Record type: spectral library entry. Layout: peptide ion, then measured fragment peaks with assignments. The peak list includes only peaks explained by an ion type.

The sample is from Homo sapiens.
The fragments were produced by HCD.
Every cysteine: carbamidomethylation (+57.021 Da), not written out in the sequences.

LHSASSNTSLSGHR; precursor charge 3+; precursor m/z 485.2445
110.072 9 = imm(H)
131.082 3 = internal SA-CO
159.077 2 = internal SA
175.119 15 = y1
223.156 9 = a2
246.109 2 = internal SAS
251.151 60 = b2
282.119 1 = internal SGH
312.178 6 = y2
338.182 6 = b3
369.201 31 = y3
390.687 2 = b8-H2O 2+
409.222 2 = b4
434.206 2 = b9-H2O 2+
438.225 2 = y4-H2O
456.233 100 = y4
478.240 3 = b5-H2O
496.250 2 = b5
551.310 2 = y5-H2O
565.273 6 = b6-H2O
569.318 57 = y5
583.285 5 = b6
602.293 2 = y12 2+
638.343 2 = y6-H2O
639.328 2 = y6-NH3
656.349 33 = y6
679.314 7 = b7-H2O
697.326 15 = b7
757.395 8 = y7
780.364 7 = b8-H2O
798.376 3 = b8
867.401 13 = b9-H2O
885.412 3 = b9
Estimated confidence: secure, 99%

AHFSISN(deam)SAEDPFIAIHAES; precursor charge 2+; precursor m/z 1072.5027
110.072 31 = imm(H)
181.108 13 = a2
209.103 100 = b2
251.150 4 = internal IH
322.187 8 = internal AIH
356.172 54 = b3
393.224 4 = internal AIHA
425.195 16 = b4-H2O
429.249 4 = internal PFIA
443.186 41 = y4
538.277 25 = b5-H2O
625.309 6 = b6-H2O
627.310 18 = y6
643.319 9 = b6
679.393 5 = internal PFIAIH
702.807 4 = b13 2+
740.393 4 = y7
758.347 12 = b7
794.868 4 = b15 2+
845.379 4 = b8
916.417 3 = b9
919.940 7 = b17 2+
955.458 4 = b18 2+
984.516 34 = y9
1019.980 5 = b19 2+
1036.983 3 = y19 2+
1045.458 5 = b10
1063.501 5 = precursor-H2O 2+
1099.543 6 = y10
1142.471 3 = b11-H2O
1160.486 24 = b11
1228.583 3 = y11
1299.623 4 = y12
1386.656 10 = y13
1404.604 5 = b13
1483.674 4 = y14-H2O
1501.682 10 = y14
1517.692 7 = b14
1588.718 27 = b15
1701.808 15 = b16
1788.831 9 = y17
1935.901 7 = y18
Estimated confidence: secure, 99%

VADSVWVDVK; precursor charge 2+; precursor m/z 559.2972
129.102 49 = y1-H2O
130.086 30 = y1-NH3
143.118 100 = a2
147.113 49 = y1
159.076 7 = internal AD-CO
159.092 27 = imm(W)
159.113 27 = internal SV-CO
171.113 62 = b2
187.071 11 = internal AD
187.108 23 = internal SV
203.066 9 = internal DS
246.181 42 = y2
258.145 10 = a3
284.124 12 = internal DSV-H2O
286.139 17 = b3
286.155 8 = internal VW
302.135 10 = internal DSV
314.171 9 = internal VDV
355.160 16 = b4-H2O
361.208 36 = y3
373.169 12 = b4
401.181 21 = internal WVD
460.275 23 = y4
488.213 10 = internal DSVW
500.250 8 = internal VWVD
646.356 51 = y5
745.424 14 = y6
832.459 35 = y7
947.484 72 = y8
1018.518 50 = y9
Estimated confidence: secure, 99%

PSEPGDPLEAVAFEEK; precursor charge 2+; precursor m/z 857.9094
120.081 14 = imm(F)
129.102 15 = y1-H2O
130.086 10 = y1-NH3
147.113 20 = y1
157.097 28 = a2
167.081 72 = b2-H2O
185.092 49 = b2
258.145 19 = y2-H2O
270.108 74 = internal PGD
276.155 21 = y2
286.140 8 = a3
296.124 100 = b3-H2O
314.134 66 = b3
340.186 20 = internal PLE
367.161 8 = internal PGDP
387.187 21 = y3-H2O
399.150 6 = internal EPGD
405.197 15 = y3
411.223 35 = internal PLEA
Estimated confidence: secure, 99%